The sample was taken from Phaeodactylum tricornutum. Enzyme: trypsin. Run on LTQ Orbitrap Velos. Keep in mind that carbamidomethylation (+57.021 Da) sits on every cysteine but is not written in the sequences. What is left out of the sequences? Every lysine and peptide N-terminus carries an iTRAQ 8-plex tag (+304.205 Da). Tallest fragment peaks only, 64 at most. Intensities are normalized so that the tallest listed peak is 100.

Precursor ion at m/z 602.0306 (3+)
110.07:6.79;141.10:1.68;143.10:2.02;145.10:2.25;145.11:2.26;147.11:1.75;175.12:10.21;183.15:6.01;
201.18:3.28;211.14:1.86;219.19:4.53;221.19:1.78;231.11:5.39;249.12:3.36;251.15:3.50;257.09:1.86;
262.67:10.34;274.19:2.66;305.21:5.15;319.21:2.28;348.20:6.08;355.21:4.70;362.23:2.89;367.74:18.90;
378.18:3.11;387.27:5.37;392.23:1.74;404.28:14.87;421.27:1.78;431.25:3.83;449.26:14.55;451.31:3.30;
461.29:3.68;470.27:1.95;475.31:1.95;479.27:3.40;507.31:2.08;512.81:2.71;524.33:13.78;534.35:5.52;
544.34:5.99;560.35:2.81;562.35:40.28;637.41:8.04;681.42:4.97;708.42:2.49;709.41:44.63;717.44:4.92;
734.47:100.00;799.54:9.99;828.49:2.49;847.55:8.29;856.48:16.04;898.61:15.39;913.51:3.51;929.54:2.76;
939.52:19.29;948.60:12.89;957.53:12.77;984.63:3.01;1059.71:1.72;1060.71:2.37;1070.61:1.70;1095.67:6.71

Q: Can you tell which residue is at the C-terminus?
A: Arginine, i.e. R.

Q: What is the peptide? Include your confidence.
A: {"GSLFFTIPLHIVR": 0.99}

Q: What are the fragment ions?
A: y1 +R 175.12, y2 +V 274.19, y3 +I 387.27, y4 +H 524.33, y4++ 262.67, y5 +L 637.41, y5++ 319.21, y6 +P 734.47, y6++ 367.74, y7 +I 847.55, y8 +T 948.60, y9 +F 1095.67, b1 +G 362.23, b2 +S 449.26, b3 +L 562.35, b4 +F 709.41, b5 +F 856.48, b6 +T 957.53, b7 +I 1070.61, y4-NH3 507.31, y6-NH3 717.44, b2-H2O 431.25, b3-H2O 544.34, b6-H2O 939.52, a2 421.27, a3 534.35, a4 681.42, a5 828.49, a6 929.54, internal IP-CO 183.15, internal IP 211.14, internal FT-H2O 231.11, internal FT 249.12, internal LH 251.15, internal PLH 348.20, internal IPLH 461.29, internal PLHIV 560.35, H immonium 110.07

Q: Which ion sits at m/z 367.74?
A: m/z 367.74 is y6++: the last 6 residues (PLHIVR), charge 2+.

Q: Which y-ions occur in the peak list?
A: y1, y2, y3, y4, y5, y6, y7, y8 and y9.

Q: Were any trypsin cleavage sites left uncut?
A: No missed sites.

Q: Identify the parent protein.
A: protein xylosyltransferase (PHATRDRAFT_43615, B7FSV5), residues 665 to 677.